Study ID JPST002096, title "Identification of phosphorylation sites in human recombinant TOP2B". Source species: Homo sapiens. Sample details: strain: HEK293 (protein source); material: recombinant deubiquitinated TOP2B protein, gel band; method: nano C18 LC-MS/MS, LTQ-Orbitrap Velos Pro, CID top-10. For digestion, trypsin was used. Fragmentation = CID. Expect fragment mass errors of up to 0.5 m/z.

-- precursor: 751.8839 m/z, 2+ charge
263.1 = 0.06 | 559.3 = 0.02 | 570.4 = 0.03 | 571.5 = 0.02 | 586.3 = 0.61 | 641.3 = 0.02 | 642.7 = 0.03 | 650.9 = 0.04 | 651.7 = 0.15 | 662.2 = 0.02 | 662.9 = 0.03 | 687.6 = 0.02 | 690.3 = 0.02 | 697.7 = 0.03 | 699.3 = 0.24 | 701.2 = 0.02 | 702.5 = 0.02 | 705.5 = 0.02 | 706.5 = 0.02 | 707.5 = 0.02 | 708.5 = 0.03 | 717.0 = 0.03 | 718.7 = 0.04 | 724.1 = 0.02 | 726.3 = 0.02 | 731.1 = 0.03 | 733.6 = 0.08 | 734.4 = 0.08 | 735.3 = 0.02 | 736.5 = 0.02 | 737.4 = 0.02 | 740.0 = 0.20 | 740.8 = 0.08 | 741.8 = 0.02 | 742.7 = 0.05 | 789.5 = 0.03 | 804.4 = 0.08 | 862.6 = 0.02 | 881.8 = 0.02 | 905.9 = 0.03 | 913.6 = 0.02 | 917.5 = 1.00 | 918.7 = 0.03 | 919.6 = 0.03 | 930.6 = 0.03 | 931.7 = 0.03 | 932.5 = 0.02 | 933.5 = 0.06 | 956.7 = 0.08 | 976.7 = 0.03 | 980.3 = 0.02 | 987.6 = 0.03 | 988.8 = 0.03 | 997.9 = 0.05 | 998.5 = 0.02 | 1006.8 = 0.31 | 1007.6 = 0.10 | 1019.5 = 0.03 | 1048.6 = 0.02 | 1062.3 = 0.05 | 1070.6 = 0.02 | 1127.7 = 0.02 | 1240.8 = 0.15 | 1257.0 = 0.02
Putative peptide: VEPEWYIPIIPM[Oxidation] (98%)
Molecular formula: C73H107N13O19S
Monoisotopic mass: 1501.7527 Da
Precursor error: +0.4 ppm
Backbone bonds with an ion: 6 of 11
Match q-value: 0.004
Observed mass: 1501.753 Da
Peptide ends: one end was not made by the enzyme
Stretches of unproven order: V1-E4, P8-I9, P11-M12
Assignments:
917.5 → b7
586.3 → y5
699.3 → y6
1240.8 → b10
804.4 → b6
263.1 → y2
1127.7 → b9
862.6 → y7
641.3 → b5
1048.6 → y8